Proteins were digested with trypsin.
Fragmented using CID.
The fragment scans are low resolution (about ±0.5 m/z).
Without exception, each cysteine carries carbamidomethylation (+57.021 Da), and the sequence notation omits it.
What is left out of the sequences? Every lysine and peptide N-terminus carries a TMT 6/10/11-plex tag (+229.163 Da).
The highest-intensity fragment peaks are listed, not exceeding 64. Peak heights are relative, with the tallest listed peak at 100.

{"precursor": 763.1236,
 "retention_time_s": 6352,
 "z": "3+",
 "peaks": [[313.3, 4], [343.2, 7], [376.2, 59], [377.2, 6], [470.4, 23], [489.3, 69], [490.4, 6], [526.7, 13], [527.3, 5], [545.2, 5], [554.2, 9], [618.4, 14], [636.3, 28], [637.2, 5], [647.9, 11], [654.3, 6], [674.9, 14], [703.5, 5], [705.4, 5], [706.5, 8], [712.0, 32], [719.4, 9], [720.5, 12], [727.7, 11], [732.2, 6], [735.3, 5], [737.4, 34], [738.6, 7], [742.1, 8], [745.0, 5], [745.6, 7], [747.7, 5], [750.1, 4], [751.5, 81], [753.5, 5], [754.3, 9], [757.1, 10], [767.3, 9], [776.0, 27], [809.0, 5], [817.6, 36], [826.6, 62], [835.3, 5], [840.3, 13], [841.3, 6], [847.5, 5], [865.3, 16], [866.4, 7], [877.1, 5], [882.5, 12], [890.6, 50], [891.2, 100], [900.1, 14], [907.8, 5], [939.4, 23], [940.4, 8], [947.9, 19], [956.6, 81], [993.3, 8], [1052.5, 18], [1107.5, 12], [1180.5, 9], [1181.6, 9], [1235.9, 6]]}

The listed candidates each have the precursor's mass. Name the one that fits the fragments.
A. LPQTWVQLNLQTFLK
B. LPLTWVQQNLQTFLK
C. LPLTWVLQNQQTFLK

C. Matched fragment ions of the b and y series: 6 for A, 11 for B and 18 for C.

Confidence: 0.99
Peak annotations: 343.2 is b1, 376.2 is y1, 377.2 is y1 isotope, 470.4 is b6++, 489.3 is y2, 490.4 is y2 isotope, 526.7 is b7++, 545.2 is y7-H2O++, 554.2 is y7++, 618.4 is y8++, 636.3 is y3, 637.2 is y3 isotope, 647.9 is b9++, 654.3 is b4, 674.9 is y9++, 712.0 is b10++, 719.4 is y4-H2O, 737.4 is y4, 757.1 is parent-H2O+++, 767.3 is b11-H2O++ or b11-NH3++, 776.0 is b11++, 817.6 is y11++, 826.6 is b12++, 840.3 is b5, 841.3 is b5 isotope, 865.3 is y5, 866.4 is y5 isotope, 900.1 is b13++, 939.4 is b6, 940.4 is b6 isotope, 956.6 is b14++, 993.3 is y6, 1052.5 is b7, 1107.5 is y7, 1180.5 is b8